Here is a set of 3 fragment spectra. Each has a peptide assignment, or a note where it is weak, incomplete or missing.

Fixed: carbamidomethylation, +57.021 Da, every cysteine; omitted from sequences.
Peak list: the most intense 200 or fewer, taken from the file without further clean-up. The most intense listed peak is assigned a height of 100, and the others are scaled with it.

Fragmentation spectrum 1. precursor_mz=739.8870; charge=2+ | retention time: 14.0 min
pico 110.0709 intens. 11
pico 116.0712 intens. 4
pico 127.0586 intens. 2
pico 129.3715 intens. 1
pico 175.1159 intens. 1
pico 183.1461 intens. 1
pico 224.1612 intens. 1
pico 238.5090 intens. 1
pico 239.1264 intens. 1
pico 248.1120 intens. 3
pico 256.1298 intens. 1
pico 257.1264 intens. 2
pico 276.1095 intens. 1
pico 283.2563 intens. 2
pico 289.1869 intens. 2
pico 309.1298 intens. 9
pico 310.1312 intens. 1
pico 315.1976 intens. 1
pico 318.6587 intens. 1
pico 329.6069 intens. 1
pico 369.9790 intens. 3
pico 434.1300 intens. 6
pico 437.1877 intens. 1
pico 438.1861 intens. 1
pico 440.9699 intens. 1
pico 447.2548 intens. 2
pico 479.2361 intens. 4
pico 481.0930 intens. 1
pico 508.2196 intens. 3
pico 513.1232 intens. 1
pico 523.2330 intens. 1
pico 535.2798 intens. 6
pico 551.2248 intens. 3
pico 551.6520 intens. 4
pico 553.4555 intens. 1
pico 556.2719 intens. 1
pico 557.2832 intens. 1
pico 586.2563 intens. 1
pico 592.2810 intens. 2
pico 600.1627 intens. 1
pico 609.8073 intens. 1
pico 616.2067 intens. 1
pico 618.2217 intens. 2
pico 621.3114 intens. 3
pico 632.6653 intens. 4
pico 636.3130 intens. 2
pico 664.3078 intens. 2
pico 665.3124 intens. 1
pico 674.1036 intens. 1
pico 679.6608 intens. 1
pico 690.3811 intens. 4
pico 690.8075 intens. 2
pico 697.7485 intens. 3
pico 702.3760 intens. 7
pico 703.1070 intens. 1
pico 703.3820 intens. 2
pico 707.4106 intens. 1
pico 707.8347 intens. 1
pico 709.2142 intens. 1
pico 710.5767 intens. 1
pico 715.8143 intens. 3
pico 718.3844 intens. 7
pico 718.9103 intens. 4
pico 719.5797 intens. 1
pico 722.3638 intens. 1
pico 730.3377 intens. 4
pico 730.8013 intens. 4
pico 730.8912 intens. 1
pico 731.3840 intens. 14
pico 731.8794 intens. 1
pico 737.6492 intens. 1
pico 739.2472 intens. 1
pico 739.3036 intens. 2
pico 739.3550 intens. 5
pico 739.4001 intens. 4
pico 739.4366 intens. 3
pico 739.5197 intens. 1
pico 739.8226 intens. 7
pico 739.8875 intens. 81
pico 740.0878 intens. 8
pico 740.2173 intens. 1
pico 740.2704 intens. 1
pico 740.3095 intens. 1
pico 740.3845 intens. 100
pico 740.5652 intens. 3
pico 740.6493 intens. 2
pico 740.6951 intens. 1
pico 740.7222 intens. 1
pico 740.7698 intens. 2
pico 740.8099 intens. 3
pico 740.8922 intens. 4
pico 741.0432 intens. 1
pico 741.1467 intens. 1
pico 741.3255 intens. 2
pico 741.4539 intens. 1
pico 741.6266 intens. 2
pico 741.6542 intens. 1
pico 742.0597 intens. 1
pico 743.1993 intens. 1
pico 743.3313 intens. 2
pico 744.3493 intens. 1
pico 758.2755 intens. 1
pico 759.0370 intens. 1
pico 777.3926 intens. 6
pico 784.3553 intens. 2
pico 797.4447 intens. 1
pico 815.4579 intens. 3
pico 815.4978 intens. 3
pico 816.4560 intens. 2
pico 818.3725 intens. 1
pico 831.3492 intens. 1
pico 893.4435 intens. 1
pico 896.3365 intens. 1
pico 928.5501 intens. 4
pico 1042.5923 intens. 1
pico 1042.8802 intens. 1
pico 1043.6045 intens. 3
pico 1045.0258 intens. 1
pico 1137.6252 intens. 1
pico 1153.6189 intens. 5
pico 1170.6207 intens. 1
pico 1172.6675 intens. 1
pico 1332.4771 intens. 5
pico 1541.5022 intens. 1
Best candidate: [Carbamyl]-GAHQNIIPASTGAAK - probable
Fragment assignments: 110.0709 is H immonium; 256.1298 is internal PAS; 289.1869 is y3; 309.1298 is b3; 310.1312 is b3 isotope; 437.1877 is b4; 447.2548 is y5; 523.2330 is a5; 551.2248 is b5; 664.3078 is b6; 665.3124 is b6 isotope; 702.3760 is y8; 703.3820 is y8 isotope; 730.8912 is p-H2O^2; 731.3840 is p-NH3^2; 731.8794 is p-NH3^2 isotope; 739.8875 is p^2; 777.3926 is b7; 797.4447 is y9-H2O; 815.4579 is y9; 816.4560 is y9 isotope; 928.5501 is y10; 1042.5923 is y11; 1153.6189 is y12-NH3

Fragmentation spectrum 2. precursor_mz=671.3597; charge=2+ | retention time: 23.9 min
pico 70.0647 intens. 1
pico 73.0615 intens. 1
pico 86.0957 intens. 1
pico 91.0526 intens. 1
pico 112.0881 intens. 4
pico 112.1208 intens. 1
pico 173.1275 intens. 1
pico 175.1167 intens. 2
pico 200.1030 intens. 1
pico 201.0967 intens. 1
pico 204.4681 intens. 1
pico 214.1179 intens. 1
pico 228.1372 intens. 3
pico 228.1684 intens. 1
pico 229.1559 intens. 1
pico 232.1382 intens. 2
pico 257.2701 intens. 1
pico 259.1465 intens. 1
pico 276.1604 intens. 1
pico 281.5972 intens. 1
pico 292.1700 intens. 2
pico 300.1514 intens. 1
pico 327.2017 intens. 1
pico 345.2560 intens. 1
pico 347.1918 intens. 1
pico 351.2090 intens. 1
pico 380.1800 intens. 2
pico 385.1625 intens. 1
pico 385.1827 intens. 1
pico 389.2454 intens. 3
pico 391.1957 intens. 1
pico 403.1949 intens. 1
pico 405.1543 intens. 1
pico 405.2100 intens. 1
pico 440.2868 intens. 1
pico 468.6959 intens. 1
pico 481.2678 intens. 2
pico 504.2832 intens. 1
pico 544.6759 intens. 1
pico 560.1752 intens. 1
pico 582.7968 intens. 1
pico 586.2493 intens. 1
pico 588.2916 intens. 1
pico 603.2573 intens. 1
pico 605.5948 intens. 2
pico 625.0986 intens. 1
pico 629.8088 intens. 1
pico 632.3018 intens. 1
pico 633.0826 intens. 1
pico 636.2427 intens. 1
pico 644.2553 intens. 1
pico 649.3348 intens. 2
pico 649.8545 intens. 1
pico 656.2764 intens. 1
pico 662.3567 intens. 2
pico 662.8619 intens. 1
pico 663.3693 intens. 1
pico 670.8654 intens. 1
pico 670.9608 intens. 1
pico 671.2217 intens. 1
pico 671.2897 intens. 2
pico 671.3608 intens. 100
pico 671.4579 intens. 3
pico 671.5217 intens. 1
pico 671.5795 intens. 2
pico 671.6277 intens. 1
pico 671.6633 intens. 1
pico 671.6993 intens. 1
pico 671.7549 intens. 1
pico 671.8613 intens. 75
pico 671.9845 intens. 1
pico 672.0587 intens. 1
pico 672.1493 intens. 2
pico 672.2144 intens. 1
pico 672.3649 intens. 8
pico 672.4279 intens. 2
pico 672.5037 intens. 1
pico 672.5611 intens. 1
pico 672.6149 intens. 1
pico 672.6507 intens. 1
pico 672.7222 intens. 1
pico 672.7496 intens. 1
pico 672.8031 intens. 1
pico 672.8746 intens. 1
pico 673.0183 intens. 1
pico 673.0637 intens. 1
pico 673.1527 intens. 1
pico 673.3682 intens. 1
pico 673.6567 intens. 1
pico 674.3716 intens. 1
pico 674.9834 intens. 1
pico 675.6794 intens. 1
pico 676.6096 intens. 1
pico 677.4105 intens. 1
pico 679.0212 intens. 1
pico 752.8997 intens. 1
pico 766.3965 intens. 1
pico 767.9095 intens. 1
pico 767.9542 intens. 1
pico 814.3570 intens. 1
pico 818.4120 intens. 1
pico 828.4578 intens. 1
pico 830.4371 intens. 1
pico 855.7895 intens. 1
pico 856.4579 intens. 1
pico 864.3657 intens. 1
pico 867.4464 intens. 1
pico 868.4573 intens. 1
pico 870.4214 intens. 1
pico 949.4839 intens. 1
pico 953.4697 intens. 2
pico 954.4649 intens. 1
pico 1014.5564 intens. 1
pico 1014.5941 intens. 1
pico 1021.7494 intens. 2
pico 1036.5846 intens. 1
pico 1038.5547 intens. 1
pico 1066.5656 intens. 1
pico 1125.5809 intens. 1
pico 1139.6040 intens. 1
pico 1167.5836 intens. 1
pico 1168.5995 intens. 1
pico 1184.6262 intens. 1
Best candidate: no reliable match

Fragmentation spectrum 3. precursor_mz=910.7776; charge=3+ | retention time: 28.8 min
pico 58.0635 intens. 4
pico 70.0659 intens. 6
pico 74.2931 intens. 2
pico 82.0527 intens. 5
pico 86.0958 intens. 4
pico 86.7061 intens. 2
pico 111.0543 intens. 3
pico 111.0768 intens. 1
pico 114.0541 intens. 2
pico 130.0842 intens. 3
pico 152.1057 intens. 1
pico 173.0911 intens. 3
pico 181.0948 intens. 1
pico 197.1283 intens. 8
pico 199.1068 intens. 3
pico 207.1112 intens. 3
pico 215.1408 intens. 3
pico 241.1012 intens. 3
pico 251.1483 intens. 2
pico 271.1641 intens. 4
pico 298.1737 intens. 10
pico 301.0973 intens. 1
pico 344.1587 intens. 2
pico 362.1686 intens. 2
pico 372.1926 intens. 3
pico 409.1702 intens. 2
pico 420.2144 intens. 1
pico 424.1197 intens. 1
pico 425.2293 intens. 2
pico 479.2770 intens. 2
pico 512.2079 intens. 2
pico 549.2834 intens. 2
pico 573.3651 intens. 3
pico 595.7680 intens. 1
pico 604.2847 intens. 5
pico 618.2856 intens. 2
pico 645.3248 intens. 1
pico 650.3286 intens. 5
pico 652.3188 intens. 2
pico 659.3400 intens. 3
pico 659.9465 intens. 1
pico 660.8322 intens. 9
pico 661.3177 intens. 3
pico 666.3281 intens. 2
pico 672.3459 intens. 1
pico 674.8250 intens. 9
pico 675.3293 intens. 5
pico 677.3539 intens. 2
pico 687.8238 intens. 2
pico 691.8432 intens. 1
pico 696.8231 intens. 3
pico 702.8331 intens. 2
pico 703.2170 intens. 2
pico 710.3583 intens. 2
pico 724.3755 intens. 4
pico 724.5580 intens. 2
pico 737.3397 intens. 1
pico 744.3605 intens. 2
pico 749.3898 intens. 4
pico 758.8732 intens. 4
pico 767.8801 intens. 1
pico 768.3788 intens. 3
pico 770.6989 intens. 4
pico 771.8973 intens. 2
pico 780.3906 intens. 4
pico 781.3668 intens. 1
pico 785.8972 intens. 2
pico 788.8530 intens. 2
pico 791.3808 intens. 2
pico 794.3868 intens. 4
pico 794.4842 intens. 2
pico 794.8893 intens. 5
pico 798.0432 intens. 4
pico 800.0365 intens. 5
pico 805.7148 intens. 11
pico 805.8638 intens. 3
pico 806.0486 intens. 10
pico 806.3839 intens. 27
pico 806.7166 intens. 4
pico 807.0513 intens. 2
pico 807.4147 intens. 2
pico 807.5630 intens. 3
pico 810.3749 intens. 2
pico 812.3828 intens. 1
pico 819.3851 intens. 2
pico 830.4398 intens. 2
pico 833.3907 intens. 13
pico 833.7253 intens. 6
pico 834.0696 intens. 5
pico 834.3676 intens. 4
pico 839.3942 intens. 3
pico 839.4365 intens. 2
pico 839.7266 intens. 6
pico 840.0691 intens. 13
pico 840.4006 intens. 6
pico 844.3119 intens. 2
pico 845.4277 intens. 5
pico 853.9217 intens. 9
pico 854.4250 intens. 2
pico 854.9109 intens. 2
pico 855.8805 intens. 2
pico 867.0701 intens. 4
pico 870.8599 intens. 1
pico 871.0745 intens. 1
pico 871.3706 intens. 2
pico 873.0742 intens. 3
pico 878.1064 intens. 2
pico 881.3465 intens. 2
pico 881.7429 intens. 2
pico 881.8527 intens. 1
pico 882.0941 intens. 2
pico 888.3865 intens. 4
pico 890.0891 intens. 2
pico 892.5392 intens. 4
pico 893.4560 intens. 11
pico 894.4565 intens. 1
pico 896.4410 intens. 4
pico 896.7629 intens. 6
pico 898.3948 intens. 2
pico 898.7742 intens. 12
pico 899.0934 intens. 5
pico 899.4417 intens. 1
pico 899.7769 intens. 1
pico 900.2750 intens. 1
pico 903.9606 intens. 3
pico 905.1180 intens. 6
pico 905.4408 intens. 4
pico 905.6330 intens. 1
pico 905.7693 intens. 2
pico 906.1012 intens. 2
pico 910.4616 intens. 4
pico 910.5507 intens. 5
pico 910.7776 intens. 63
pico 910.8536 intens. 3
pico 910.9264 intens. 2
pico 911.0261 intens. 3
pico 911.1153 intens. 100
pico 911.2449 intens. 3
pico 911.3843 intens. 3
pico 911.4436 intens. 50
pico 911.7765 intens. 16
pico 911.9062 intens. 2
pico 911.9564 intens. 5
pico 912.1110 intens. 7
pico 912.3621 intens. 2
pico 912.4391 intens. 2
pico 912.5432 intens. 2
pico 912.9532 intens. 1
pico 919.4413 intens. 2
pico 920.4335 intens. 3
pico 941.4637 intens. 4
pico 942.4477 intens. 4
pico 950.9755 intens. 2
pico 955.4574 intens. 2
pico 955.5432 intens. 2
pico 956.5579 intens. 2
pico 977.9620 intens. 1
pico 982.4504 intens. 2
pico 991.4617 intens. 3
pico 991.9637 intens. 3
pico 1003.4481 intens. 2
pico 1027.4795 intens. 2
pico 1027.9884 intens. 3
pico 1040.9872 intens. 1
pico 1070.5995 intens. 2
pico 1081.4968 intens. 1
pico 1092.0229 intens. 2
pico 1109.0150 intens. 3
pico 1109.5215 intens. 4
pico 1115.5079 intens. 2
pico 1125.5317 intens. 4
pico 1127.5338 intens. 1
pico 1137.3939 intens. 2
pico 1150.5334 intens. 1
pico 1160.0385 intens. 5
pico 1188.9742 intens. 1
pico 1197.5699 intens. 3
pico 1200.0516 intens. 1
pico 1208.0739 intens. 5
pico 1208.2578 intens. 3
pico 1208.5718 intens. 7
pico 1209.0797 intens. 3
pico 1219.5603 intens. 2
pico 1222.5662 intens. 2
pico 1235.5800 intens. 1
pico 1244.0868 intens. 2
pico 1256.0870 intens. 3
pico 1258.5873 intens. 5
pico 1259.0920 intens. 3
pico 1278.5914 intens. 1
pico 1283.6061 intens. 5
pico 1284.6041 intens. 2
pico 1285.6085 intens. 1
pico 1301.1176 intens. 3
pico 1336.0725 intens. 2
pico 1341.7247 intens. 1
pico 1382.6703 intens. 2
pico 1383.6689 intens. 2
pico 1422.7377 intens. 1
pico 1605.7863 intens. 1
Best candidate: LTTPTYGDLNHLVSATMSGVTTCLR and a sodium ion in place of a proton (+21.982 Da), position not fixed by the fragments - probable
Fragment assignments: 70.0659 is P immonium; 86.0958 is L/I immonium; 197.1283 is b2-H2O; 215.1408 is b2; 298.1737 is b3-H2O; 344.1587 is internal PTY-H2O; 362.1686 is internal PTY; 549.2834 is y4; 618.2856 is b11^2; 650.3286 is y5; 659.3400 is b6-H2O; 674.8250 is b12^2; 675.3293 is b12^2 isotope; 677.3539 is b6; 691.8432 is y13^2; 724.3755 is b13^2; 749.3898 is y6; 758.8732 is b14-H2O^2; 767.8801 is b14^2; 794.3868 is b15-H2O^2; 794.8893 is b15-NH3^2; 805.7148 is y22^3; 806.0486 is y22^3 isotope; 806.3839 is y22^3 2nd isotope; 806.7166 is y22^3 3rd isotope; 839.3942 is y23^3; 839.7266 is y23^3 isotope; 853.9217 is b16^2; 854.4250 is b16^2 isotope; 871.3706 is b8; 873.0742 is y24^3; 893.4560 is y8; 894.4565 is y8 isotope; 905.1180 is p-NH3^3; 910.7776 is p^3; 919.4413 is b17^2; 982.4504 is b19-H2O^2; 991.4617 is b19^2; 991.9637 is b19^2 isotope; 1027.4795 is y19^2; 1027.9884 is y19^2 isotope; 1040.9872 is b20^2; 1081.4968 is b10-NH3; 1109.0150 is y20^2; 1109.5215 is y20^2 isotope; 1125.5317 is y10; 1150.5334 is y21-H2O^2; 1208.0739 is y22^2; 1208.5718 is y22^2 isotope; 1209.0797 is y22^2 2nd isotope; 1235.5800 is b11; 1258.5873 is y23^2; 1259.0920 is y23^2 isotope; 1278.5914 is b24^2; 1283.6061 is y12; 1284.6041 is y12 isotope; 1285.6085 is y12 2nd isotope; 1382.6703 is y13; 1383.6689 is y13 isotope; 1605.7863 is b15

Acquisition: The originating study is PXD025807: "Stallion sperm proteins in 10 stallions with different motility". The biological material was derived from Equus caballus. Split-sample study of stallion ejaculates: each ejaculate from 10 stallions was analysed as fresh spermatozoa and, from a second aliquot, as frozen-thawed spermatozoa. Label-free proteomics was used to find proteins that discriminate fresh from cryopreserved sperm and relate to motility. Sample conditions: material: spermatozoa; method: reversed-phase UHPLC, positive ESI, Q-TOF, auto MS/MS, label-free. Proteins were cut into peptides with trypsin. Frag. method: CID.